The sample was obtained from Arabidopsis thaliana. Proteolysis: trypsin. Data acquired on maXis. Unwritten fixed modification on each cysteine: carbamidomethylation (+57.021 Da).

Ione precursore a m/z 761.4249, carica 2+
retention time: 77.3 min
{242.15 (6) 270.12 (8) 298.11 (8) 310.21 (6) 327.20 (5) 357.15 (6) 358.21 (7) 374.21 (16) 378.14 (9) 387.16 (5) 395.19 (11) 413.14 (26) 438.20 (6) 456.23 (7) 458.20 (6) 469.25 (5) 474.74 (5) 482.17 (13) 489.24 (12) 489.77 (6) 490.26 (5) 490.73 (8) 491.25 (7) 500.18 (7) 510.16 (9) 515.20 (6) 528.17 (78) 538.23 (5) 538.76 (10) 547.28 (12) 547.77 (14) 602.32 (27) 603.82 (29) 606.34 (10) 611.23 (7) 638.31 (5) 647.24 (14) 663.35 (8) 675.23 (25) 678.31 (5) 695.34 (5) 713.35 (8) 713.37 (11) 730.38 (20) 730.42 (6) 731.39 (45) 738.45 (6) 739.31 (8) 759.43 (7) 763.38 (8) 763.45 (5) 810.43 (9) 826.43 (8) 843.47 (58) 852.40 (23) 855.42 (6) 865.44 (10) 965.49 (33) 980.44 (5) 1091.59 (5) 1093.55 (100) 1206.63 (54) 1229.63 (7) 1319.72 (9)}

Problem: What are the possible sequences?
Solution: DIMQNHLLQILAL (very likely, 95%)

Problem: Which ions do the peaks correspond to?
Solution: b6 at 739.31; b7 at 852.40; b8 at 965.49; b9 at 1093.55; b9^2+ at 547.28; b10 at 1206.63; b10^2+ at 603.82; b11 at 1319.72; b8-NH3^2+ at 474.74; b9-NH3^2+ at 538.76; b9^2+ isotope at 547.77

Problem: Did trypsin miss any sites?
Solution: Missed sites: 0.

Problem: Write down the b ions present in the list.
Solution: b6, b7, b8, b9, b10 and b11.

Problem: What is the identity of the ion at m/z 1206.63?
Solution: m/z 1206.63: b10, the first 10 residues (DIMQNHLLQI), charge 1+.